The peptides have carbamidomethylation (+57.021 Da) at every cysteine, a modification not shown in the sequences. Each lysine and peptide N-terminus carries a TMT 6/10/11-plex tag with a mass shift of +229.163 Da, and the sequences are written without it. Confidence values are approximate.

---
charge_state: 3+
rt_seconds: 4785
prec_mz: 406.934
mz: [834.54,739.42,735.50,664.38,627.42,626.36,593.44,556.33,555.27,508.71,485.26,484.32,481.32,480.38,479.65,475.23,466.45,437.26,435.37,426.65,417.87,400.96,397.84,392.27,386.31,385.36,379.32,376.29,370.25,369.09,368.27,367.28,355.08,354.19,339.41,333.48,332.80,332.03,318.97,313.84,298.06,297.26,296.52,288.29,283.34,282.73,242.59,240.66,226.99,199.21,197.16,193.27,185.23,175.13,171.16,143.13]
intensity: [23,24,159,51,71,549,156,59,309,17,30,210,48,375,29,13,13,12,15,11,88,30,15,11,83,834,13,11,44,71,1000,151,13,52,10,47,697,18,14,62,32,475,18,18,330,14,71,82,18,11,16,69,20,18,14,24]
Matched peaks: y3 +PLR at 385.36; y3++ at 193.27; y4 +V at 484.32; y4++ at 242.59; y5 +A at 555.27; y6 +A at 626.36; y6++ at 313.84; y7 +L at 739.42; b1 +H at 367.28; b2 +L at 480.38; b2++ at 240.66; b3 +L at 593.44; b3++ at 297.26; b4 +A at 664.38; b4++ at 332.80; b5 +A at 735.50; b5++ at 368.27; b6 +V at 834.54; b6++ at 417.87; prec-H2O+++ at 400.96; y3 iso1 at 386.31; b2 iso1 at 481.32; y4 iso1 at 485.26; y5 iso1 at 556.33; y6 iso1 at 627.42
Interpretation: HLLAAVPLR, probability 99%
Modified residues: only the fixed ones
Formula: C54[13C]4H100N15[15N]O12
Bond coverage: 6 of 8
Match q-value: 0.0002
Protein match: Armadillo-type fold (PAPYR_6159, A0ABQ8UIE4)
Location: 796-804
Order not shown by the fragments: P7-R9

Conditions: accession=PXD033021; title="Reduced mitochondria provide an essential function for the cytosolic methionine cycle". This sample is of Paratrimastix pyriformis origin. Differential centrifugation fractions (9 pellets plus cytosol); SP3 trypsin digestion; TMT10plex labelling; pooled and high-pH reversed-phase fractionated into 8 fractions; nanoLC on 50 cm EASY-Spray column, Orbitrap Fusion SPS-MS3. Sample details: material: cells; tmt channels: differential centrifugation subcellular fractions (LOPIT). Peptides were generated by digestion with trypsin. Acquired on Orbitrap Fusion with CID. Fragment m/z values are accurate only to about 0.5.